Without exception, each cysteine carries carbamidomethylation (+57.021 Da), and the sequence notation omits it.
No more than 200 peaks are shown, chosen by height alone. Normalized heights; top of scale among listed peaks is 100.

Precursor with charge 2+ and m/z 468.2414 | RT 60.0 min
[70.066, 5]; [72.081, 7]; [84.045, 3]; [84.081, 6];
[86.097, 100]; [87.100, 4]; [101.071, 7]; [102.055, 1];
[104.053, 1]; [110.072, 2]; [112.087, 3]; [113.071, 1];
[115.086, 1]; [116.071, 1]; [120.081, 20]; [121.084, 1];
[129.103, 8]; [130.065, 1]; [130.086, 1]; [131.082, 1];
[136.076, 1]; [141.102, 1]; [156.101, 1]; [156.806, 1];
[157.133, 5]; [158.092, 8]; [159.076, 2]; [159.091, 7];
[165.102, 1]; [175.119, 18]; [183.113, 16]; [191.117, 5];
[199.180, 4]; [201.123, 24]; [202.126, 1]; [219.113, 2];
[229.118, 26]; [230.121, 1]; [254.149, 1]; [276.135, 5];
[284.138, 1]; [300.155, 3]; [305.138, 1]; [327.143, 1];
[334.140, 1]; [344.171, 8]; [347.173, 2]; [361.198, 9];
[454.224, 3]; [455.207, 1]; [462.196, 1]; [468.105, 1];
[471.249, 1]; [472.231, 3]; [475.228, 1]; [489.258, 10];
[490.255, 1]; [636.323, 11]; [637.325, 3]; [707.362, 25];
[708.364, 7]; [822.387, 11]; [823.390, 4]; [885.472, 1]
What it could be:
#1 LDAFQWR (confidence 99%)
Modifications: none; Formula: C44H62N12O11; Theoretical neutral mass: 934.4661 Da; Precursor error: +2.3 ppm; Matched intensity: 81%; Cleavages seen: 6 of 6; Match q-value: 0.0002
Ion assignments: [(175.119, "y(1)"), (361.198, "y(2)"), (489.258, "y(3)"), (636.323, "y(4)"), (707.362, "y(5)"), (822.387, "y(6)"), (229.118, "b(2)"), (300.155, "b(3)"), (158.092, "y(1)-NH3"), (344.171, "y(2)-NH3"), (471.249, "y(3)-H2O"), (472.231, "y(3)-NH3"), (201.123, "a(2)"), (191.117, "internal AF-CO"), (219.113, "internal AF"), (276.135, "internal FQ"), (334.140, "internal DAF"), (347.173, "internal AFQ"), (462.196, "internal DAFQ"), (84.045, "immonium Q-NH3"), (86.097, "immonium L/I"), (101.071, "immonium Q"), (112.087, "immonium R-NH3"), (120.081, "immonium F"), (159.091, "immonium W"), (87.100, "immonium L/I 13C"), (121.084, "immonium F 13C"), (202.126, "a(2) 13C"), (230.121, "b(2) 13C"), (637.325, "y(4) 13C"), (708.364, "y(5) 13C"), (823.390, "y(6) 13C")]

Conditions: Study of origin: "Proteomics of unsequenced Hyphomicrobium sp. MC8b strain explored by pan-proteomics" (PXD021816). Sampled organism(s): Hyphomicrobium sp. MC8b. Sample details: strain: MC8b; material: cells; medium: mineral minimal medium; time: exponential phase; genome: PRJEB40967. Digestion: trypsin. Spectra from Q Exactive HF.